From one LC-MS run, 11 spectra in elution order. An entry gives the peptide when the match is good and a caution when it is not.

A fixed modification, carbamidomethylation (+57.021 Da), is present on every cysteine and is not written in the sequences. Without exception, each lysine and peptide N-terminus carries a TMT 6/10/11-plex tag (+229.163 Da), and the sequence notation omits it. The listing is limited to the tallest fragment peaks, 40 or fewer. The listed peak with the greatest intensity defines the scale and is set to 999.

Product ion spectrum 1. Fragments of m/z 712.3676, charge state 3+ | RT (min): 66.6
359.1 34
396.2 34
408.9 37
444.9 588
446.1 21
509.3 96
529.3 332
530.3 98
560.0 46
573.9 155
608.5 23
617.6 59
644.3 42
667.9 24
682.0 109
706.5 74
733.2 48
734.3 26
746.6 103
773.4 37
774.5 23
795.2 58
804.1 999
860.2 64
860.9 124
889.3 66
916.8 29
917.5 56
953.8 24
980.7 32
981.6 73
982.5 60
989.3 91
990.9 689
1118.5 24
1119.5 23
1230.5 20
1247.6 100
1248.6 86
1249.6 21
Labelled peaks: y4 (529.3), y5 +D (644.3), y8 +SEE (989.3), y9 +E (1118.5), y9^2+ (560.0), y10 +E (1247.6), b1 +E (359.1), b4^2+ +KGD (444.9), b5^2+ +E (509.3), b6^2+ +E (573.9), b7^2+ +S (617.6), b9^2+ +EE (746.6), b10^2+ +D (804.1), b11^2+ +I (860.9), y11^2+ or b8^2+ (682.0), y4 isotope (530.3), y10 isotope (1248.6)
Proposed peptide: EKGDEESEEDILQR
Match probability: 0.99
Share of listed intensity explained: 66%
Cleavages seen: 8 of 13
Organism: Paratrimastix pyriformis

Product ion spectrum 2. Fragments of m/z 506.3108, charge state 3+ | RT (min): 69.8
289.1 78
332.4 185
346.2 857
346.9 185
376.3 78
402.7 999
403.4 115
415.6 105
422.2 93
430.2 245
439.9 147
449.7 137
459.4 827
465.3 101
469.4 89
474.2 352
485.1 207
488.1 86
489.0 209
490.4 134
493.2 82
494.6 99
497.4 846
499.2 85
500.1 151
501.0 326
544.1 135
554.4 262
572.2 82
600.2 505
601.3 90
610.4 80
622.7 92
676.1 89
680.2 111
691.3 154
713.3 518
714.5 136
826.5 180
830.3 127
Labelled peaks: y4 (430.2), y5 +A (501.0), y6 +V (600.2), y7 +L (713.3), y8 +I (826.5), b3 +QPV (554.4), b4 +H (691.3), b4^2+ (346.2), b5^2+ +I (402.7), b6^2+ +L (459.4), b8^2+ +VA (544.1), y6 isotope (601.3)
Proposed peptide: QPVHILVATPGR
Match probability: 0.99
Share of listed intensity explained: 54%
Cleavages seen: 6 of 11
Organism: Paratrimastix pyriformis

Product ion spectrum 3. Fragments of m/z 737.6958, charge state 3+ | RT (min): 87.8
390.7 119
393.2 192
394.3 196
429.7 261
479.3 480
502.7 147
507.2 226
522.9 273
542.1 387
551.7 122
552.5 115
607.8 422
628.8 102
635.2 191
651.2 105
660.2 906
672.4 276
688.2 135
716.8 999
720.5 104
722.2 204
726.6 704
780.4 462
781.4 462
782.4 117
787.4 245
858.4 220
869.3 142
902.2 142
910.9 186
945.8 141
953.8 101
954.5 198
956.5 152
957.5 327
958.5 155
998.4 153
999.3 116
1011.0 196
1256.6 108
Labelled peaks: y3 +SMR (393.2), y4 +N (507.2), y5 +Q (635.2), y6 +S (722.2), y7 +M[+15.9949] (869.3), y8 +E (998.4), b9 (956.5), b12^2+ +SGL (607.8), b18^2+ (953.8), y8 isotope (999.3)
Proposed peptide: ASNAGGVAVSGLEM[+15.9949]SQNSMR
Match probability: 0.80
Alternatives: ASNAGGVAVSGLEMSQNSM[+15.9949]R (prob. 0.05)
These differ only in where the modification sits.

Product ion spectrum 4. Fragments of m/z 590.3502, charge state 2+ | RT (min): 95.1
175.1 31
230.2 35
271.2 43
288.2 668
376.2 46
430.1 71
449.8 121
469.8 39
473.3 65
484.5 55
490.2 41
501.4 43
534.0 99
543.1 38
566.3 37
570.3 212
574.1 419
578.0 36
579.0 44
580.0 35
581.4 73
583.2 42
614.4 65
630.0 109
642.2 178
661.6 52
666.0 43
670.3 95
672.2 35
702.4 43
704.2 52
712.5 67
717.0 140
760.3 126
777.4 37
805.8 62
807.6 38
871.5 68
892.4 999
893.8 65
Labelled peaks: y1 +R (175.1), y2 +L (288.2), y4 +YD (566.3), b3 +SIA (501.4), b4 +I (614.4), b5 +Y (777.4), b6 +D (892.4), y2-NH3 (271.2), a3 (473.3), parent-H2O^2+ (581.4)
Proposed peptide: SIAIYDLR
Match probability: 0.98
Share of listed intensity explained: 45%
Cleavages seen: 5 of 7
Organism: Paratrimastix pyriformis

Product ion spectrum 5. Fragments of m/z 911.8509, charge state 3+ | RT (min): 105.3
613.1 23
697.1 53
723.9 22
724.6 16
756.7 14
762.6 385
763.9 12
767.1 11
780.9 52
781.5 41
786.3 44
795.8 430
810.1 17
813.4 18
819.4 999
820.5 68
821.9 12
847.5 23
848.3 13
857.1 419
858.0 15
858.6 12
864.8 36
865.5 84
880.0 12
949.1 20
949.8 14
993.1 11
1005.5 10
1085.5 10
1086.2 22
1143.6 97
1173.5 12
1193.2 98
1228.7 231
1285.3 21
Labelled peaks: b7^2+ (613.1), b9^2+ +PA (697.1), b11^2+ +PA (780.9), b15^2+ (949.1), b19^2+ (1143.6), b19^3+ (762.6), b20^3+ +V (795.8), b21^3+ +A (819.4), b22^3+ +L (857.1)
Proposed peptide: RIEKPAAPAPAPAPASGEDVALF
Match probability: 0.90
Share of listed intensity explained: 73%
Cleavages seen: 8 of 22
Organism: Paratrimastix pyriformis

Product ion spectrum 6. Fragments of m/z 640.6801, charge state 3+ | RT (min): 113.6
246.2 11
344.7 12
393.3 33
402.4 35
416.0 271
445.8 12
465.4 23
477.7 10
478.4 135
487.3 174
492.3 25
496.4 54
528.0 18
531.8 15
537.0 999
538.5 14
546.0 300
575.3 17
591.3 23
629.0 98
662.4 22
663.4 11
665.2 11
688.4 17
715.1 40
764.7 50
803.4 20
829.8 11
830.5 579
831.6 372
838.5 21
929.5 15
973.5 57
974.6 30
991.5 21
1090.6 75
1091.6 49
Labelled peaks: y2 +AR (246.2), y3 +F (393.3), y4 +V (492.3), y5 +V (591.3), y6 +A (662.4), y8 +PA (830.5), y8^2+ (416.0), y9^2+ +V (465.4), b3 +ANC (575.3), b4 +I (688.4), b5 +D (803.4), b5^2+ (402.4), b7 +ST (991.5), b7^2+ (496.4), b8 +V (1090.6), b8^2+ (546.0), b12^2+ (715.1), b7-H2O (973.5), b7-H2O^2+ (487.3), b8-H2O^2+ (537.0), y6 isotope (663.4), y8 isotope (831.6), b7-H2O isotope (974.6), b8 isotope (1091.6)
Proposed peptide: ANCIDSTVPAAVVFAR
Match probability: 0.99
Share of listed intensity explained: 89%
Cleavages seen: 10 of 15
Organism: Paratrimastix pyriformis

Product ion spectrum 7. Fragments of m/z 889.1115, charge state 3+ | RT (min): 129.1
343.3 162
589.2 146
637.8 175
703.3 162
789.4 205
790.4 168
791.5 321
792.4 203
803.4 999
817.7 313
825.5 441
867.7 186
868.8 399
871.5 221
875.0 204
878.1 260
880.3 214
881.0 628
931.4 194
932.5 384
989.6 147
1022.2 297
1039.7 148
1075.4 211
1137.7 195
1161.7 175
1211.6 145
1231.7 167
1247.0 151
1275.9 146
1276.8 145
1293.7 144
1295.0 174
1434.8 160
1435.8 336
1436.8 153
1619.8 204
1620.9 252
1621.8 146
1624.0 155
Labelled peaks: y5 (589.2), y7 +DV (803.4), y9 +GA (931.4), y20^2+ (1075.4), b1 +I (343.3), b14^2+ (867.7), b17^2+ +GAD (989.6), b13^2+ or y15^2+ (817.7)
Proposed peptide: ISSINSISELCEATGADVDEVAR
Match probability: 0.90
Share of listed intensity explained: 24%
Cleavages seen: 6 of 22

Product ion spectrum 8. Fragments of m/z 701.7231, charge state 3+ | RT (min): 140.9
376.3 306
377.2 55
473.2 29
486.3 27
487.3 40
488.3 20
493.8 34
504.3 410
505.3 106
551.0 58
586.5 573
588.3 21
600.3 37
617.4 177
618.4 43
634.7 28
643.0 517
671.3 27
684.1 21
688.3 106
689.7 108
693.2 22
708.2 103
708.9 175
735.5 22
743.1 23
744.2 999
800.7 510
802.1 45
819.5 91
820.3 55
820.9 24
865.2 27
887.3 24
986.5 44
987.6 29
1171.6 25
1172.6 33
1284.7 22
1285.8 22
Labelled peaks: y1 +K (376.3), y2 +Q (504.3), y3 +L (617.4), y4 +A (688.3), y5 +M (819.5), b2 +EN (473.2), b6 (887.3), b7 +V (986.5), b9 +NA (1171.6), b9^2+ (586.5), b10 +I (1284.7), b10^2+ (643.0), b11^2+ +M (708.2), b12^2+ +A (744.2), b13^2+ +L (800.7), y2-H2O (486.3), y2-NH3 (487.3), y1 isotope (377.2), y2 isotope (505.3), y3 isotope (618.4), y5 isotope (820.3), b7 isotope (987.6), b10 isotope (1285.8)
Proposed peptide: ENEGDLVNAIMALQK
Match probability: 0.99
Share of listed intensity explained: 86%
Cleavages seen: 9 of 14
Organism: Paratrimastix pyriformis

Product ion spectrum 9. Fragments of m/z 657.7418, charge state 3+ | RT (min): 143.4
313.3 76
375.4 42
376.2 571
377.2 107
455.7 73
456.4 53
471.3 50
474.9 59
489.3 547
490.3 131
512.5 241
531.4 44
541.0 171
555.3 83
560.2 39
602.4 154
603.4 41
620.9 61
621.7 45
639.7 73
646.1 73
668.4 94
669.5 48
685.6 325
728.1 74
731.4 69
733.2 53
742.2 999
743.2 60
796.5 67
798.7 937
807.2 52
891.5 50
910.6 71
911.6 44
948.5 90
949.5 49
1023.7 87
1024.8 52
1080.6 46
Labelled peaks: y1 +K (376.2), y2 +L (489.3), y3 +I (602.4), y4 +E (731.4), y5 +C (891.5), y6 +G (948.5), y6^2+ (474.9), y7^2+ +L (531.4), b3 +ILV (555.3), b4 +I (668.4), b6 +GA (796.5), b8 +GG (910.6), b8^2+ (455.7), b9 +L (1023.7), b9^2+ (512.5), b10 +G (1080.6), b10^2+ (541.0), b11^2+ +C (620.9), b12^2+ +E (685.6), b13^2+ +I (742.2), b14^2+ +L (798.7), y2-H2O (471.3), y1 isotope (377.2), y2 isotope (490.3), y3 isotope (603.4), b4 isotope (669.5), b8 isotope (911.6), y6 isotope (949.5), b9 isotope (1024.8)
Proposed peptide: ILVIGAGGLGCEILK
Match probability: 0.99
Share of listed intensity explained: 89%
Cleavages seen: 10 of 14
Organism: Paratrimastix pyriformis

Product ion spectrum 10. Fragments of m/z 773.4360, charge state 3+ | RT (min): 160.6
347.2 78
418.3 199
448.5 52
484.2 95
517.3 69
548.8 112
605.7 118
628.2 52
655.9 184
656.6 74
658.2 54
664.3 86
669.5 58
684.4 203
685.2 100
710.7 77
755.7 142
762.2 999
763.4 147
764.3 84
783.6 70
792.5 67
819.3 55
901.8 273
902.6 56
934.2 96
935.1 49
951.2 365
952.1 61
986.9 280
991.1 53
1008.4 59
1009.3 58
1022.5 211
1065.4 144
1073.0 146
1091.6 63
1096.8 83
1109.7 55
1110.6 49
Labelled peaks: y3 +ATR (347.2), y4 +A (418.3), y5 +V (517.3), y6 +F (664.3), y7 +Q (792.5), y9 +DT (1008.4), y10 +T (1109.7), b4 (669.5), b5 +N (783.6), b8 +LAE (1096.8), b8^2+ (548.8), b9^2+ +I (605.7), b10^2+ +T (655.9), b14^2+ (901.8), b15^2+ +V (951.2), b16^2+ +A (986.9), b17^2+ +A (1022.5), b18^2+ +T (1073.0), y10-H2O (1091.6), y10 isotope (1110.6)
Proposed peptide: NVLINLAEITDTQFVAATR
Match probability: 0.90
Share of listed intensity explained: 50%
Cleavages seen: 12 of 18
Organism: Paratrimastix pyriformis

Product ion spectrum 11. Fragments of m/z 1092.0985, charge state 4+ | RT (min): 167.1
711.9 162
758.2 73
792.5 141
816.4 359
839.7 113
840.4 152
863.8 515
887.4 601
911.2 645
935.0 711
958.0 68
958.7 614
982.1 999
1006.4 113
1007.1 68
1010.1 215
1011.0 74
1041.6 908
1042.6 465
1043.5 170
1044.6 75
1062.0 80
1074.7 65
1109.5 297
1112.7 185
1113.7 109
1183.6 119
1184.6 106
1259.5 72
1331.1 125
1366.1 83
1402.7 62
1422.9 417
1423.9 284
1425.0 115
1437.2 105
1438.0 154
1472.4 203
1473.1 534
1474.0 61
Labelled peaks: y8 (1041.6), y9 +A (1112.7), y10 +A (1183.6), y13 +PAA (1422.9), y13^2+ (711.9), b10^2+ (758.2), b21^2+ (1259.5), b24^2+ +AAA (1366.1), b26^2+ +AA (1437.2), b27^2+ +A (1472.4), y8 isotope (1042.6), y9 isotope (1113.7), y10 isotope (1184.6), y13 isotope (1423.9)
Proposed peptide: KGFEGLPDLVSGLNFEAAAAAAAAAAAPAAAAPAPAAEEK
Match probability: 0.60

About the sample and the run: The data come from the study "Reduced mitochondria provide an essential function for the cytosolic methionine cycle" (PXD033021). Sample species: Paratrimastix pyriformis. The protease used was trypsin. The instrument was Orbitrap Fusion, and the fragmentation method was CID. Fragment m/z values are accurate only to about 0.5.